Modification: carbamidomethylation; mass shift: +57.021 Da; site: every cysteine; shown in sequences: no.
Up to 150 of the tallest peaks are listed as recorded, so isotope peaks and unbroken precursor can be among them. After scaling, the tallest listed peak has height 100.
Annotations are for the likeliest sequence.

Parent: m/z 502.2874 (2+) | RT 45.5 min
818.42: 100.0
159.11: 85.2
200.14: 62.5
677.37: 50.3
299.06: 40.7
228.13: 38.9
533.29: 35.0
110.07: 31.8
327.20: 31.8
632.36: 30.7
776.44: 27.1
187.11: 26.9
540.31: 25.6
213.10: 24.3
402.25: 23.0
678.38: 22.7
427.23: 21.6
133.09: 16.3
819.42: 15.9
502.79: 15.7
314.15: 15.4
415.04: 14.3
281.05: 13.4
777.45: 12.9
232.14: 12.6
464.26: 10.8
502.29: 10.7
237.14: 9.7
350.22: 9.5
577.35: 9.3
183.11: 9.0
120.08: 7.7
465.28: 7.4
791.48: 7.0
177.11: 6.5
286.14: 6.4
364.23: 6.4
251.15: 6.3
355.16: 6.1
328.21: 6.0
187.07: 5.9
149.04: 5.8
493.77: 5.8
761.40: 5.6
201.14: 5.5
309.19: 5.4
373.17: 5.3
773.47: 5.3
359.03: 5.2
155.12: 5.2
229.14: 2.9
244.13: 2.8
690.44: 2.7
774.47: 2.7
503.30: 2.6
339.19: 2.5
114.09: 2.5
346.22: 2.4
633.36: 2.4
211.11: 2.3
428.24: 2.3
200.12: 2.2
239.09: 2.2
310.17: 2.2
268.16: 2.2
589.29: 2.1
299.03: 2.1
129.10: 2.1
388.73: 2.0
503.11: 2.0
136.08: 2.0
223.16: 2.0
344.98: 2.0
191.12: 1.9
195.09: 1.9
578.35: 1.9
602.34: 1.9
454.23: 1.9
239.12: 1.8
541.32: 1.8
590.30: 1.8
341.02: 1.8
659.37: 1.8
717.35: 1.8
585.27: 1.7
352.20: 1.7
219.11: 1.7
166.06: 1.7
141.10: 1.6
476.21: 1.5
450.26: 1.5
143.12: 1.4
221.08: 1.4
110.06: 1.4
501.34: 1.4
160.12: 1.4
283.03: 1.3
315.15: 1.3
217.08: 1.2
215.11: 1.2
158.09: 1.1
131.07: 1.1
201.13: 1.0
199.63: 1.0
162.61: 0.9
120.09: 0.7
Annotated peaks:
m/z 110.07: immonium H
m/z 195.09: y2-H2O
m/z 200.14: a2
m/z 201.14: a2 iso1
m/z 211.11: b2-NH3
m/z 213.10: y2
m/z 223.16: internal HI-CO
m/z 228.13: b2
m/z 229.14: b2 iso1
m/z 237.14: internal VH
m/z 239.12: internal TH
m/z 251.15: internal HI
m/z 309.19: b3-H2O
m/z 310.17: b3-NH3
m/z 314.15: y3
m/z 315.15: y3 iso1
m/z 327.20: b3
m/z 328.21: b3 iso1
m/z 339.19: y6++
m/z 350.22: internal LVH
m/z 352.20: internal ITH
m/z 364.23: internal HII
m/z 388.73: y7++
m/z 427.23: y4
m/z 428.24: y4 iso1
m/z 464.26: b4
m/z 493.77: prec-NH3++
m/z 502.29: prec++
m/z 540.31: y5
m/z 541.32: y5 iso1
m/z 577.35: b5
m/z 578.35: b5 iso1
m/z 659.37: y6-H2O
m/z 677.37: y6
m/z 678.38: y6 iso1
m/z 690.44: b6
m/z 773.47: b7-H2O
m/z 774.47: b7-H2O iso1
m/z 776.44: y7
m/z 777.45: y7 iso1
m/z 791.48: b7
Rank 1: NLVHIITHG - 99%
Modified residues: none
Formula: C45H74N14O12
Precursor mass error: -0.8 ppm
Explained intensity: 46%
Cleavages seen: 6 of 8
Protein's organism: Homo sapiens

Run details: Sample origin: Homo sapiens. Ions fragmented via HCD.